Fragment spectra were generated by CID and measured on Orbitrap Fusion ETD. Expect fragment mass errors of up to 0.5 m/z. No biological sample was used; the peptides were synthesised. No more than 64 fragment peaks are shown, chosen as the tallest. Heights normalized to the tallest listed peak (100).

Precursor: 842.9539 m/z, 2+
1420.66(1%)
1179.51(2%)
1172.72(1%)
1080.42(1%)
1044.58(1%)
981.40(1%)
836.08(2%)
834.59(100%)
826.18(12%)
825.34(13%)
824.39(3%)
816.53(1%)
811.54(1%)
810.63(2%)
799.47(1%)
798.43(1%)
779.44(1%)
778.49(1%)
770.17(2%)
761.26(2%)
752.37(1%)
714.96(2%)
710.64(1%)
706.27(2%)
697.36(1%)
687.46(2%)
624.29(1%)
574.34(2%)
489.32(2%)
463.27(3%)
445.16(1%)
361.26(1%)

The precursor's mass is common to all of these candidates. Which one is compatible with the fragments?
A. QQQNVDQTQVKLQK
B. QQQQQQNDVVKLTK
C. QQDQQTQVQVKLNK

B
Matched fragment ions of the b and y series: 4 for A, 8 for B and 3 for C.

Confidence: 0.99
Assigned peaks: 361.26 is y(3)+; 489.32 is y(4)+; 687.46 is y(6)+; 714.96 is y(12)++